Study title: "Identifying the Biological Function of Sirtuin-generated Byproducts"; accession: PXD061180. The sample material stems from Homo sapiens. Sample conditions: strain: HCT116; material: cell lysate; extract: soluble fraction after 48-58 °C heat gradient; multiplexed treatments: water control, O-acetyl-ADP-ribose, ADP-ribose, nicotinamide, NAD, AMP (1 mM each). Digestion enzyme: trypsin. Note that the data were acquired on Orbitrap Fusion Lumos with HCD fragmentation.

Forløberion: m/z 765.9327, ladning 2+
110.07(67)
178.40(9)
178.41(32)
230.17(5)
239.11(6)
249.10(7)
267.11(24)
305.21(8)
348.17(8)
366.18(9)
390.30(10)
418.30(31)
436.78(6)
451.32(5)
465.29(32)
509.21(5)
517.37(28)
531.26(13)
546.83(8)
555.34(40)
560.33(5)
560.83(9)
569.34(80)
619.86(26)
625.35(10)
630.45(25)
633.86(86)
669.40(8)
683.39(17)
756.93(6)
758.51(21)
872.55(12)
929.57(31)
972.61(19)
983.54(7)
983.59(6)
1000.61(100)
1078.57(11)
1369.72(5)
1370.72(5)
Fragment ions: 531.26 is y4, 418.30 is b1 +(+304.21)-I, 517.37 is b2 +V, 630.45 is b3 +L, 758.51 is b4 +Q, 872.55 is b5 +N, 929.57 is b6 +G, 1000.61 is b7 +A, 569.34 is b8 2+ +H, 633.86 is b9 2+ +E, 683.39 is b10 2+ +V, 983.59 is b7-NH3, 560.33 is b8-H2O 2+, 560.83 is b8-NH3 2+, 625.35 is b9-NH3 2+, 390.30 is a1, 972.61 is a7, 756.93 is precursor-H2O 2+, 239.11 is internal HE-CO, 249.10 is internal HE-H2O, 267.11 is internal HE, 348.17 is internal HEV-H2O, 366.18 is internal HEV, 110.07 is immonium H, 305.21 is intact tag
Candidates:
  (+304.21)-IVLQNGAHEVF	almost certain
Elemental formula: C64[13C]7H112N16[15N]2O19
Calculated mass: 1529.8527 Da
Mass error: -1.2 ppm
Explained intensity: 76%
Bond coverage: 10 of 10
From protein: Quinone oxidoreductase (CRYZ, Q08257)
Protein positions: 188-198
Species: Homo sapiens